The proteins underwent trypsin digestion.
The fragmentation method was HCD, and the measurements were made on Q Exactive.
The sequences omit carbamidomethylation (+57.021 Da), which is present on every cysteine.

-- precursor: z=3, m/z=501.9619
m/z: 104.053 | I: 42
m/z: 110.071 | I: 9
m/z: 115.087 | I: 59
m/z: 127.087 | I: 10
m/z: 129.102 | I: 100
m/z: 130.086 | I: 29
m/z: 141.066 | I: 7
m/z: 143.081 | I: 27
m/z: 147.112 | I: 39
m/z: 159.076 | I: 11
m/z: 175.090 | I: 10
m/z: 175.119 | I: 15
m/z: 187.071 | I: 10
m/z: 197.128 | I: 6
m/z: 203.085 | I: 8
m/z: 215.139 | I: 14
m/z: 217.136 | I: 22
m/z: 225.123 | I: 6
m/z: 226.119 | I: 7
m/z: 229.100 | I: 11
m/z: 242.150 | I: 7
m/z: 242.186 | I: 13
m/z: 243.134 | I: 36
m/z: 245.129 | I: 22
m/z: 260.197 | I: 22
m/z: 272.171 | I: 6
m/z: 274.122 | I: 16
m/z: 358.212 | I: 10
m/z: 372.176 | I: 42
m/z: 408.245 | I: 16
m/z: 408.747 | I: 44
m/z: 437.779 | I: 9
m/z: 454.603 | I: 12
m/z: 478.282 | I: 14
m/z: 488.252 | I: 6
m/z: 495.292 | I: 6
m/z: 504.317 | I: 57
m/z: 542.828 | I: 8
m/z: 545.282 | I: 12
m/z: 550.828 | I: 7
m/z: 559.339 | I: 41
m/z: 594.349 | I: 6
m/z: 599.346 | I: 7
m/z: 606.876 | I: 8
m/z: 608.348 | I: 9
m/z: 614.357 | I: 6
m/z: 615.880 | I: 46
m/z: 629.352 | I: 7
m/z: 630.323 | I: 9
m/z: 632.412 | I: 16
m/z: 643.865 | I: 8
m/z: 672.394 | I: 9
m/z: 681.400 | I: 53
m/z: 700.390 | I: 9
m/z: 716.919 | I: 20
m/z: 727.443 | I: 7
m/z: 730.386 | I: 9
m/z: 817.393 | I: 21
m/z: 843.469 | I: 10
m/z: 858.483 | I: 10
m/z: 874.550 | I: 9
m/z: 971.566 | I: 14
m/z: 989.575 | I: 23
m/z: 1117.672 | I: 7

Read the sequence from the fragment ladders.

Given a precursor m/z of 501.9619 and a charge of 3+, the neutral mass equals 1502.864 Da.

y ladder from the C-terminus, baseline water + proton = 19.018:
y1 147.112: +128.094 = K
y2 260.197: +113.085 = L/I
y4 504.317: +244.120 = perhaps F + P, or L/I + M (order unknown)
y5 632.412: +128.095 = K
y7 874.550: +242.138 = perhaps E + L/I, or K + N (order unknown)
y8 989.575: +115.025 = D
y9 1117.672: +128.097 = K
Final y -> MH+: 386.20 = an unresolved gap

Take a proton (1.007) as the start and read the b series from the N-terminus:
b2 143.081: +142.074 = perhaps A + A
b3 274.122: +131.041 = M
b? 630.323: +356.201 = an unresolved gap

Between the cleavages of b 274.122 and y 1117.672, by the precursor mass: 113.08 = L/I

Reading, N- to C-terminus: <gap 142.074>MLKD<gap 242.138>K<gap 244.120>LK (unresolved stretches are given as masses). Read L as L or I.

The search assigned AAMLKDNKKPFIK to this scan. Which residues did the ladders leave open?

- AA: calculated 142.074, observed 142.074
- NK: calculated 242.138, observed 242.138
- PF: calculated 244.121, observed 244.120
Whole peptide: calculated 1502.864 Da, measured 1502.864.

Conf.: 0.99
Annotated peaks: Imm-M = 104.053, a2 = 115.087, y1-H2O = 129.102, y1-NH3 = 130.086, b2 = 143.081, y1 = 147.112, internal-AM-CO = 175.090, internal-AM = 203.085, y2-H2O = 242.186, internal-PF = 245.129, y2 = 260.197, b3 = 274.122, internal-PFI = 358.212, y7²⁺ = 437.779, y11³⁺ = 454.603, y12³⁺ = 478.282, internal-MLKD = 488.252, y8²⁺ = 495.292, y4 = 504.317, y9-NH3²⁺ = 550.828, y9²⁺ = 559.339, y10-H2O²⁺ = 606.876, y10²⁺ = 615.880, b6 = 630.323, y5 = 632.412, y11-H2O²⁺ = 672.394, y11²⁺ = 681.400, y12²⁺ = 716.919, y7 = 874.550, y8-H2O = 971.566, y8 = 989.575, y9 = 1117.672